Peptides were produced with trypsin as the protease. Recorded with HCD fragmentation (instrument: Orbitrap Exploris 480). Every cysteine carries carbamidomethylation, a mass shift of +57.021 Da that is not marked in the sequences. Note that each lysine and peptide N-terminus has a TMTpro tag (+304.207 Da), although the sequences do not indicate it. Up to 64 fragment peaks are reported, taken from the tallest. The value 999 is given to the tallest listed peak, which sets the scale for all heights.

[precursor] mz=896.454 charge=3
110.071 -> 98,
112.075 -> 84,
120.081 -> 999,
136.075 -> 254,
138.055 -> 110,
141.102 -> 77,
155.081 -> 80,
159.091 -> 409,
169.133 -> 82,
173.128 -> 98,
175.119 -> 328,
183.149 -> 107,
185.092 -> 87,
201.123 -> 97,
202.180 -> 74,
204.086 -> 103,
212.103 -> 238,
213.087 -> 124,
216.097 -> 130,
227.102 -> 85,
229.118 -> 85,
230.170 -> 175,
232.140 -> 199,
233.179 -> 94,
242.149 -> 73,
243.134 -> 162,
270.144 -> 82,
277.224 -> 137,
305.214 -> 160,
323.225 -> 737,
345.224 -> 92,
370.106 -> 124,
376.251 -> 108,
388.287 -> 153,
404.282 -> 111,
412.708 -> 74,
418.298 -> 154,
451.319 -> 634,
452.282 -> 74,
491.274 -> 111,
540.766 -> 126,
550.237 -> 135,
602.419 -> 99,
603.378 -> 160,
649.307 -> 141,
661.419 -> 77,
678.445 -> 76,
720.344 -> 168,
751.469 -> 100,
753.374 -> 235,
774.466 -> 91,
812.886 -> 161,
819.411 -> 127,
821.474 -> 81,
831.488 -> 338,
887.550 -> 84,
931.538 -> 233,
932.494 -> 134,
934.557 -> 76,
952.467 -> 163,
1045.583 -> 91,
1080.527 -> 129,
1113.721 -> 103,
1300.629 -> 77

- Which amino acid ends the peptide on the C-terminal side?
  Arginine, R.

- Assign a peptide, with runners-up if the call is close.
  AN(+0.98)FDAQQFAGTWLLVAVGSACR, confident

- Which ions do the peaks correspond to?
  120.081 imm(F)
159.091 imm(W)
175.119 y1
216.097 internal GSA
305.214 tag ion
376.251 b1
491.274 b2
550.237 y5
649.307 y6
720.344 y7
753.374 b4
819.411 y8
932.494 y9
952.467 b6
1045.583 y10
1080.527 b7